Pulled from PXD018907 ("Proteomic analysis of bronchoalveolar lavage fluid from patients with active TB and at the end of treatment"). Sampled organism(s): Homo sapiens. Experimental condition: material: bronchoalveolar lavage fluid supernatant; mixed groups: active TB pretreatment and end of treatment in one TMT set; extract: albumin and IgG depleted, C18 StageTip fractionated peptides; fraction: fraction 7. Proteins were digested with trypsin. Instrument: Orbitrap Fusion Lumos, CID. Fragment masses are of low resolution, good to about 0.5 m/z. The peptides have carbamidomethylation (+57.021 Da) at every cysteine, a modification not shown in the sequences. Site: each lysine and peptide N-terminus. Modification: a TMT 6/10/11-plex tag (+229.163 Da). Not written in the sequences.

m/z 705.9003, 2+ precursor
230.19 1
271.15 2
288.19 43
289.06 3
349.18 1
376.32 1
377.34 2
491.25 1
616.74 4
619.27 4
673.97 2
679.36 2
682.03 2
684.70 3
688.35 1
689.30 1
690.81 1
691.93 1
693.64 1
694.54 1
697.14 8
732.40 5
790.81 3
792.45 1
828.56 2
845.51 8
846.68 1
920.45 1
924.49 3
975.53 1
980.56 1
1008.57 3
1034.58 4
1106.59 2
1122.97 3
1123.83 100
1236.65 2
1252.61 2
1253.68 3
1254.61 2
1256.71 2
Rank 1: FNQLLYDIR
Est. probability: 99%
Formula: C63[13C]4H104N15[15N]O17 | Error: -0.7 ppm | Bond coverage: 7 of 8 | Measured neutral mass: 1409.786 Da | Order not shown by the fragments: N2-Q3
Marked peaks: y2 at 288.19 | y8 at 1034.58 | b3 at 619.27 | b4 at 732.40 | b5 at 845.51 | b6 at 1008.57 | b7 at 1123.83 | b8 at 1236.65 | y2-NH3 at 271.15 | b7-NH3 at 1106.59 | parent-H2O++ at 697.14 | b5 isotope at 846.68